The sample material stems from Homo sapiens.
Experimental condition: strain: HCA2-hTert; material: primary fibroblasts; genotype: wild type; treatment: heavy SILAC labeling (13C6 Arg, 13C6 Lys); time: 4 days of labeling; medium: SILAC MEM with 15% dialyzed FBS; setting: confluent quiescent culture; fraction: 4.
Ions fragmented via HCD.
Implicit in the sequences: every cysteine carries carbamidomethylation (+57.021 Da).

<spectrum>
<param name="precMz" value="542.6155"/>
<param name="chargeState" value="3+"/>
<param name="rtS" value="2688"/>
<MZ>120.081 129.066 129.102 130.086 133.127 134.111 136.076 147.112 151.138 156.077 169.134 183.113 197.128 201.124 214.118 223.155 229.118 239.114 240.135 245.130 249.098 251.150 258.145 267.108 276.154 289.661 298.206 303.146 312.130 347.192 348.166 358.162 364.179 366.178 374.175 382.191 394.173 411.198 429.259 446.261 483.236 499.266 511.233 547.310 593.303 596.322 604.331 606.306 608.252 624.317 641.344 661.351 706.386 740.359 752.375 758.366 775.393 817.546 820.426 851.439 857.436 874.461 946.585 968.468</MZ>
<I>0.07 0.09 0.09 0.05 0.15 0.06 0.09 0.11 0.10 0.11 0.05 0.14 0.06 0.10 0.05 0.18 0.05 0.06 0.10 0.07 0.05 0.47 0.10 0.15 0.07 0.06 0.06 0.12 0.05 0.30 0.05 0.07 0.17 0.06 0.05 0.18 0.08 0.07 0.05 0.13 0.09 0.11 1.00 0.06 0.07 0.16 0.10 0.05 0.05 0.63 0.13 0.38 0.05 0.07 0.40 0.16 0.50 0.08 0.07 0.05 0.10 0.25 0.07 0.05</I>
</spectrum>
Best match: HLMEIQVNGGTVAEK (confidence 0.99)
Theoretical neutral mass: 1624.8243 Da
Mass error: +0.2 ppm
Matched intensity: 71%
Source protein: Large ribosomal subunit protein uL3 (RPL3, P39023)
Protein positions: 179-193
Taxon: Homo sapiens
Order not shown by the fragments: H1-L2
Interpreted peaks: 147.112 = y1, 276.154 = y2, 347.192 = y3, 446.261 = y4, 547.310 = y5, 604.331 = y6, 661.351 = y7, 775.393 = y8, 874.461 = y9, 251.150 = b2, 382.191 = b3, 511.233 = b4, 624.317 = b5, 752.375 = b6, 851.439 = b7, 740.359 = b14(2+), 129.102 = y1-H2O, 130.086 = y1-NH3, 258.145 = y2-H2O, 758.366 = y8-NH3, 857.436 = y9-NH3, 364.179 = b3-H2O, 606.306 = b5-H2O, 223.155 = a2, 483.236 = a4, 596.322 = a5, 183.113 = int. TV-H2O, 201.124 = int. TV, 214.118 = int. VN, 245.130 = int. LM, 374.175 = int. LME